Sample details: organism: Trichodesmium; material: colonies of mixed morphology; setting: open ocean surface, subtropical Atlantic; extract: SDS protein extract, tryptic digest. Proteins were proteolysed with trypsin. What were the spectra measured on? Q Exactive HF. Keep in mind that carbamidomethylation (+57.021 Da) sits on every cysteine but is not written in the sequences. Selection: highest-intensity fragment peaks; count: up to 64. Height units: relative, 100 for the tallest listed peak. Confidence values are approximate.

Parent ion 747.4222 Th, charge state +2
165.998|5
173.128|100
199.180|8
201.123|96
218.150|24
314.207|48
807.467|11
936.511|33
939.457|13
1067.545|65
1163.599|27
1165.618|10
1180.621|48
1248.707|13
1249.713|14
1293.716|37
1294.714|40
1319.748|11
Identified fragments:
173.128 a2
201.123 b2
218.150 y2
314.207 b3
936.511 y8
1067.545 y9
1163.599 b10
1180.621 y10
1293.716 y11
1294.714 y11 M+1
Sequences that fit:
1. TVIIMELINNIAK + a sodium ion in place of a proton (+21.982 Da) (site open) - possible, 60%
2. TVLIMELINNIAK and a sodium ion in place of a proton (+21.982 Da), position not fixed by the fragments - unlikely, 30%
Neutral mass: 1492.830 Da